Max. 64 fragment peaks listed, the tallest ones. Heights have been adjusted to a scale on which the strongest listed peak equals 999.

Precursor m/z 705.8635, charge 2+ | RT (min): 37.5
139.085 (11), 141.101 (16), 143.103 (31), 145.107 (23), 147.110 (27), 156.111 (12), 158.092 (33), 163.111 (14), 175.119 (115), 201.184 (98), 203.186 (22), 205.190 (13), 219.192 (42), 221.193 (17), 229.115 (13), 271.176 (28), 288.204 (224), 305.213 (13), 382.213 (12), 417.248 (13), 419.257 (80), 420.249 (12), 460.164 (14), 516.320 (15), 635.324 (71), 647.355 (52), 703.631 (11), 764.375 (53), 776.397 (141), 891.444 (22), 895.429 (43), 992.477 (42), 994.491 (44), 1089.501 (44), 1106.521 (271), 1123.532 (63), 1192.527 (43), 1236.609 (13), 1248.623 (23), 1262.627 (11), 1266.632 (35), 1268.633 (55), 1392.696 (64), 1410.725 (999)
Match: (itraq8)-NTDEMVELR
Confidence in the match: confident
PTMs: an iTRAQ 8-plex tag on the N-terminus; Monoisotopic mass: 1409.7127 Da; Error: -0.2 ppm; Bonds covered: 7 of 8; Protein: Heterogeneous nuclear ribonucleoprotein K (HNRNPK, P61978); Protein positions: 38-46; Precursor neutral mass: 1409.712 Da; Order not fixed by the main ion series: T2-D3
Fragment ions:
1410.725  p+
288.204  y2+
776.397  y6+
175.119  y1+
419.257  b1+
635.324  b3+
1123.532  b7+
764.375  b4+
647.355  y5+
994.491  b6+
895.429  b5+
992.477  y8+
158.092  y1-NH3+
271.176  y2-NH3+
516.320  y4+
417.248  y3+
305.213  whole tag
1236.609  b8+

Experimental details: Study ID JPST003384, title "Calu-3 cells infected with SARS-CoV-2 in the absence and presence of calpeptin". The origin of the sample is Homo sapiens. The study examines how the proteome of the human lung adenocarcinoma cell line Calu-3 changes on SARS-CoV-2 infection. Infection was done with and without calpeptin, a cysteine protease inhibitor that acts on the viral protease Mpro and on host cathepsin L and calpain. Each sample was fractionated, apparently by cation exchange, and the fractions were analysed by LC-MS/MS. The sample: strain: Calu-3; material: cells. The digestion used trypsin. Run on TripleTOF 5600.